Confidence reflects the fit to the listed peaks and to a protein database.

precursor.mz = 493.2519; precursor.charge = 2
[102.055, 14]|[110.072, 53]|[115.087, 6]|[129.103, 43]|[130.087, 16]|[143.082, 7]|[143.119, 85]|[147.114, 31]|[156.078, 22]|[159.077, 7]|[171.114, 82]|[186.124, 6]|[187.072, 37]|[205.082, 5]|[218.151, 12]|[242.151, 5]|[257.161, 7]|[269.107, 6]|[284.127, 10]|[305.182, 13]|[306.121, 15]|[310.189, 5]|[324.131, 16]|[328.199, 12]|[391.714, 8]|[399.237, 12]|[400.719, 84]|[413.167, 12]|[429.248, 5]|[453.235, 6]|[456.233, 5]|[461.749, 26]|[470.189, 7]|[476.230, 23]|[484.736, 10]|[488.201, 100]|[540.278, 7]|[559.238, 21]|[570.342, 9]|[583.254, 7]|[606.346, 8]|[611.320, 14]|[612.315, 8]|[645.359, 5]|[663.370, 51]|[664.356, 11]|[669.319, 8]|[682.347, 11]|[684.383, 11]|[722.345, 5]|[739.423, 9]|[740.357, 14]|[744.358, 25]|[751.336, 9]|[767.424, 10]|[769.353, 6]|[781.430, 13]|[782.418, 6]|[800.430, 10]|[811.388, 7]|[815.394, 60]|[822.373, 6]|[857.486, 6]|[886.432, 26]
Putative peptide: VAAGKAPGEEG
Estimated confidence: 99%
Next best: none found
PTMs: none | Formula: C41H68N12O16 | Cleavages seen: 6 of 10 | Neutral mass: 984.489 Da | Cleavage: one end was not made by the enzyme | Order taken from the database: G4-K5, P7-E9, E10-G11
Peak identities:
[102.055, 14] [E immonium]|[110.072, 53] [none]|[115.087, 6] [internal-AA-CO]|[129.103, 43] [none]|[130.087, 16] [none]|[143.082, 7] [internal-AA]|[143.119, 85] [a2]|[147.114, 31] [none]|[156.078, 22] [none]|[159.077, 7] [none]|[171.114, 82] [b2]|[186.124, 6] [internal-GK]|[187.072, 37] [y2-H2O]|[205.082, 5] [y2]|[218.151, 12] [none]|[242.151, 5] [b3]|[257.161, 7] [internal-AGK]|[269.107, 6] [none]|[284.127, 10] [internal-PGE]|[305.182, 13] [none]|[306.121, 15] [none]|[310.189, 5] [none]|[324.131, 16] [none]|[328.199, 12] [internal-AAGK]|[391.714, 8] [none]|[399.237, 12] [none]|[400.719, 84] [none]|[413.167, 12] [internal-PGEE]|[429.248, 5] [none]|[453.235, 6] [none]|[456.233, 5] [none]|[461.749, 26] [none]|[470.189, 7] [y5-H2O]|[476.230, 23] [none]|[484.736, 10] [parent-NH3 2+]|[488.201, 100] [y5]|[540.278, 7] [none]|[559.238, 21] [y6]|[570.342, 9] [none]|[583.254, 7] [none]|[606.346, 8] [none]|[611.320, 14] [none]|[612.315, 8] [none]|[645.359, 5] [none]|[663.370, 51] [none]|[664.356, 11] [none]|[669.319, 8] [y7-H2O]|[682.347, 11] [none]|[684.383, 11] [none]|[722.345, 5] [none]|[739.423, 9] [none]|[740.357, 14] [none]|[744.358, 25] [y8]|[751.336, 9] [none]|[767.424, 10] [none]|[769.353, 6] [none]|[781.430, 13] [b9]|[782.418, 6] [none]|[800.430, 10] [none]|[811.388, 7] [none]|[815.394, 60] [y9]|[822.373, 6] [none]|[857.486, 6] [none]|[886.432, 26] [y10]

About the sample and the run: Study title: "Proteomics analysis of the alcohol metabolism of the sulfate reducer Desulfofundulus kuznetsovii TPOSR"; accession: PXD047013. The analysed material came from Desulfofundulus sp. TPOSR. The sample: strain: TPOSR (DSM 110707); genome: GCF_011393055.1; material: cells; time: mid-exponential phase. Digestion was done with trypsin. The spectra come from Orbitrap Exploris 480, and fragmentation was by HCD.